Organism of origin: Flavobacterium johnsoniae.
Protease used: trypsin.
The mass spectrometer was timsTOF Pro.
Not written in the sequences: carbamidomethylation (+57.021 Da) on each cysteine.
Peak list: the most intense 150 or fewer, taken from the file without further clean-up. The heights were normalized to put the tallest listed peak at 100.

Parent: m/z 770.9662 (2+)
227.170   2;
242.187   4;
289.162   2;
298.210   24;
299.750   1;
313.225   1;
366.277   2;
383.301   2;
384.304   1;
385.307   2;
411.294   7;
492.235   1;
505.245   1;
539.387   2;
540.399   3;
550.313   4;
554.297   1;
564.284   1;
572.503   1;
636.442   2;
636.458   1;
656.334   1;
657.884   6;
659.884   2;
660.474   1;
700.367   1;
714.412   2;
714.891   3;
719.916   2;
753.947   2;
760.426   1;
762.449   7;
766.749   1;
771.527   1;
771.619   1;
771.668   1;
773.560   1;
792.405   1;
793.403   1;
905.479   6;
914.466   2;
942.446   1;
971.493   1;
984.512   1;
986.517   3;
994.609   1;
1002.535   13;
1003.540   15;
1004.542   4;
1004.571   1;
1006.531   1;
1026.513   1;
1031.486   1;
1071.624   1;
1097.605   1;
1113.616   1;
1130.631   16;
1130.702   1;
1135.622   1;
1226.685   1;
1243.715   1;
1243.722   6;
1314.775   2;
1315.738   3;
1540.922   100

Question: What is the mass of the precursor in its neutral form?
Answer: First m/z − 1.00728, then × 2: 1539.918 Da.

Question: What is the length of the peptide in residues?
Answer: The peptide is 13 residues long.

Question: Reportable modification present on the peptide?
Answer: No reportable modification.

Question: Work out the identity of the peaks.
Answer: y2 (289.162), y6 (792.405), y7 (905.479), y8 (1002.535), y9 (1130.631), y10 (1243.722), y11 (1314.775), y11^2+ (657.884), y12^2+ (714.412), b3 (298.210), b4 (411.294), b5 (539.387), b6 (636.442), y8-H2O (984.512), y9-NH3 (1113.616), y10-NH3 (1226.685), a4 (383.301), precursor-NH3^2+ (762.449), precursor (1540.922), internal-ALK (313.225), a4 iso1 (384.304), y8 iso1 (1003.540), y8 iso2 (1004.542)

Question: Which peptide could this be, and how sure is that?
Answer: LIALKPLNEFINR
Chance of being right: 99%

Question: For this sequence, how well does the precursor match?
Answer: The calculated m/z equals 770.9641; accordingly, the error equals +2.7 ppm.

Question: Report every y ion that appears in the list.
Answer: y2, y6, y7, y8, y9, y10, y11 and y12.

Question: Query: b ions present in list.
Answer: b3, b4, b5 and b6.